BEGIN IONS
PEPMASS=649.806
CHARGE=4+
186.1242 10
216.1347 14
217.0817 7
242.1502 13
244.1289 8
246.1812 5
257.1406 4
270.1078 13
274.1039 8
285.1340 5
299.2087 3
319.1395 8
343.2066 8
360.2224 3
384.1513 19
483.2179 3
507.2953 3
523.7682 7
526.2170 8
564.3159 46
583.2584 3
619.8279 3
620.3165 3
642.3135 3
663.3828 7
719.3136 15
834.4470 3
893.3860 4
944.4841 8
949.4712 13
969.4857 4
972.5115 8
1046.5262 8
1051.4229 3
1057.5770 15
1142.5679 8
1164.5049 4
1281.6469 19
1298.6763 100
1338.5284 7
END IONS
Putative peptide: (+57.02)-SVEM(+15.99)HHEQLSEGLPGDNVGFNVK, 60%
Measured neutral mass: 2595.195 Da
Peak annotations:
* 216.1347 = a(2)+
* 244.1289 = b(2)+
* 246.1812 = y(2)+
* 270.1078 = int PGD
* 274.1039 = int SEG
* 319.1395 = int GFN
* 360.2224 = y(3)+
* 384.1513 = int PGDN
* 483.2179 = int PGDNV
* 507.2953 = y(4)+
* 523.7682 = y(10)++
* 526.2170 = b(8)++
* 564.3159 = y(5)+
* 663.3828 = y(6)+
* 719.3136 = b(12)++
* 949.4712 = y(9)+
* 1046.5262 = y(10)+
* 1051.4229 = b(8)+
* 1142.5679 = y(11)-NH3+
* 1164.5049 = b(9)+

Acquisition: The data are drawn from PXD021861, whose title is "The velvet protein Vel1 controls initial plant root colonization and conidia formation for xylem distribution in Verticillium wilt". The sample under study is from Verticillium dahliae JR2. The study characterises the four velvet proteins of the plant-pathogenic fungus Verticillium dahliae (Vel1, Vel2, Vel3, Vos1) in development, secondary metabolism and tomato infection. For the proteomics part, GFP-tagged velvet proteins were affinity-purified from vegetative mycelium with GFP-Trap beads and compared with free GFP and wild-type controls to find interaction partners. Sample details: strain: JR2; material: mycelium; medium: potato dextrose medium; time: 72 h growth; extract: GFP-Trap affinity pull-down. Proteolysis was carried out with trypsin. What were the spectra measured on? Q Exactive HF. Where isotope peaks gave a fragment's charge, it was converted to its singly charged m/z.